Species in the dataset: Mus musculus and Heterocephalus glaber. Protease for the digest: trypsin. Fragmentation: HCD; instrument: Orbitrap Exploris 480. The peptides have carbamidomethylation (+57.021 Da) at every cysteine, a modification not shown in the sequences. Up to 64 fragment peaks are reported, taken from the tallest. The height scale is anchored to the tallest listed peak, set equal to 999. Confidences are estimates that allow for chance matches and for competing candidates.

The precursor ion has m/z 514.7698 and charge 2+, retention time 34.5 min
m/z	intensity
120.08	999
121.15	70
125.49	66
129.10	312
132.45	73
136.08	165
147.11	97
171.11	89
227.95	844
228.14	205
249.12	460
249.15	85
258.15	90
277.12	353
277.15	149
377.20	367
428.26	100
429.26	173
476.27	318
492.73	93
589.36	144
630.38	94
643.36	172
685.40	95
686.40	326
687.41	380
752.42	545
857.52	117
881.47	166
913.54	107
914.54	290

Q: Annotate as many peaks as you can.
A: 147.11 [y1+ +K] | 377.20 [y3+ +TE] | 476.27 [y4+ +V] | 589.36 [y5+ +I] | 752.42 [y6+ +Y] | 881.47 [y7+ +E] | 277.12 [b2+ +FE] | 129.10 [y1-H2O+] | 258.15 [y2-H2O+] | 249.12 [a2+] | 277.15 [YI internal] | 120.08 [immonium F] | 136.08 [immonium Y]

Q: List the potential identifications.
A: FEYIVTEK (99%)